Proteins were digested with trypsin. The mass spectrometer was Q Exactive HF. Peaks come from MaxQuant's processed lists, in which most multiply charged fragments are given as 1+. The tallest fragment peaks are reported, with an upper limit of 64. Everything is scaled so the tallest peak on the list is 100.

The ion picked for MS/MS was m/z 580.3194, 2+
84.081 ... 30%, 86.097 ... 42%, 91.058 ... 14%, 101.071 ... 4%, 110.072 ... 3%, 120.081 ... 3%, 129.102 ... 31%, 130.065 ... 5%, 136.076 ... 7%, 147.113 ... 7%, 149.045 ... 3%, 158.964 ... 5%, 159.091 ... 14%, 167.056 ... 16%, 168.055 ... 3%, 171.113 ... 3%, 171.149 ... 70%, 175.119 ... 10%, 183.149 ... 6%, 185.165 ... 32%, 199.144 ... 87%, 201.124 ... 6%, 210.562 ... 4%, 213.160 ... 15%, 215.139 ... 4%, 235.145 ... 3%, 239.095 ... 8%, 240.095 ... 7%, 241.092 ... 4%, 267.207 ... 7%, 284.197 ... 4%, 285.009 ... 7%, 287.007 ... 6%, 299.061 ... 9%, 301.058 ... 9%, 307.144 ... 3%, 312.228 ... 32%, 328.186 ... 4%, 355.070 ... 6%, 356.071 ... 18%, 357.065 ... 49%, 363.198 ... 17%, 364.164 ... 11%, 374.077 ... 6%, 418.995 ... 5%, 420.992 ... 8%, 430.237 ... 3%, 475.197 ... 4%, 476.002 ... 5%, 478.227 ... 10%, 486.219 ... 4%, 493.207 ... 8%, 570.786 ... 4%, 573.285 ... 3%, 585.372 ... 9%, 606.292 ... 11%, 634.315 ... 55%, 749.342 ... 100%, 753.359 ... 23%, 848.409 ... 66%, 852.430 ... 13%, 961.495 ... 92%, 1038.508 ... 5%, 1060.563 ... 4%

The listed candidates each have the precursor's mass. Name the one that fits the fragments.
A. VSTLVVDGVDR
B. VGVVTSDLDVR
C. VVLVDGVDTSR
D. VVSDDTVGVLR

Option C. Matches among the b and y ions: 2 for A, 2 for B, 10 for C and 4 for D.

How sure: 0.99
Interpreted peaks:
Imm-L/I 86.097
a2 171.149
y1 175.119
int(VL-CO) 185.165
b2 199.144
int(VL) 213.160
b3 312.228
int(LVD) 328.186
y3 363.198
y4 478.227
y6 634.315
y7 749.342
y8 848.409
y9 961.495
y10 1060.563